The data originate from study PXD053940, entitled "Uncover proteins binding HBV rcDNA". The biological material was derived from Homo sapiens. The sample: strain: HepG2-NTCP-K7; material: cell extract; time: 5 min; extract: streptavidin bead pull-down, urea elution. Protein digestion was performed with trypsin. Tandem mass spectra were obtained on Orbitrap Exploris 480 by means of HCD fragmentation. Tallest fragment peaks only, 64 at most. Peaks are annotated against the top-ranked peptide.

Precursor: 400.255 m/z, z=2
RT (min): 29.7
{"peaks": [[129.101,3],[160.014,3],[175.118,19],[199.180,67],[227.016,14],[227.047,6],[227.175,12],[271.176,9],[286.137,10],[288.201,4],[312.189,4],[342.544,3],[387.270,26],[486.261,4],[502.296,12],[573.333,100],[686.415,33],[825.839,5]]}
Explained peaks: y(1) +R 175.118 | y(2) +I 288.201 | y(3) +V 387.270 | y(4) +D 502.296 | y(5) +A 573.333 | y(6) +I 686.415 | b(2) +II 227.175 | y(2)-NH3 271.176 | a(2) 199.180 | int(ADV) 286.137
Likeliest peptide: IIADVIR (prob. 0.99)
Formula: C36H66N10O10
From protein: Bifunctional 3'-5' exonuclease/ATP-dependent helicase WRN (WRN, Q14191)
Taxon: Homo sapiens
Order not fixed by the main ion series: none